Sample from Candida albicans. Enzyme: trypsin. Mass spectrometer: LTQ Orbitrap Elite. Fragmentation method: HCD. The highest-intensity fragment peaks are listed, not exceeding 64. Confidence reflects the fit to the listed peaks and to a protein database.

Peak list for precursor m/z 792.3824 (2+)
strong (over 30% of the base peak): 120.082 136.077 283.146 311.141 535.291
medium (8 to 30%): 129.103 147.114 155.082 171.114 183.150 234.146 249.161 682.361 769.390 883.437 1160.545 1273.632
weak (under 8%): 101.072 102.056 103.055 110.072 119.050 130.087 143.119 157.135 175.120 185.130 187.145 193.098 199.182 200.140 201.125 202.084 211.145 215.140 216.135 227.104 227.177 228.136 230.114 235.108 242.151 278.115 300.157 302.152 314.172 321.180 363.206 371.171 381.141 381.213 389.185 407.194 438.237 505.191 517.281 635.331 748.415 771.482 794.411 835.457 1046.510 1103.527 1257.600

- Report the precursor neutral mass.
  That works out to 1582.750 Da: (m/z − 1.00728) × 2.

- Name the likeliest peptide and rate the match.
  FYLGGYNSFPGFSK [0.99]

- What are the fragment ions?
  120.082 → immonium F
129.103 → y1-H2O+
130.087 → y1-NH3+
136.077 → immonium Y
143.119 → internal-LG-CO
147.114 → y1+
155.082 → internal-PG
171.114 → internal-LG
202.084 → internal-NS
216.135 → y2-H2O+
228.136 → internal-LGG
234.146 → y2+
235.108 → internal-SF
278.115 → internal-YN
283.146 → a2+
302.152 → internal-FPG
311.141 → b2+
363.206 → y3-H2O+
381.213 → y3+
389.185 → internal-SFPG
438.237 → y4+
517.281 → y5-H2O+
535.291 → y5+
682.361 → y6+
769.390 → y7+
883.437 → y8+
1046.510 → y9+
1103.527 → y10+
1160.545 → y11+
1273.632 → y12+

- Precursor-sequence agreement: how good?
  Since the calculated m/z is 792.3801, the error works out to +2.9 ppm.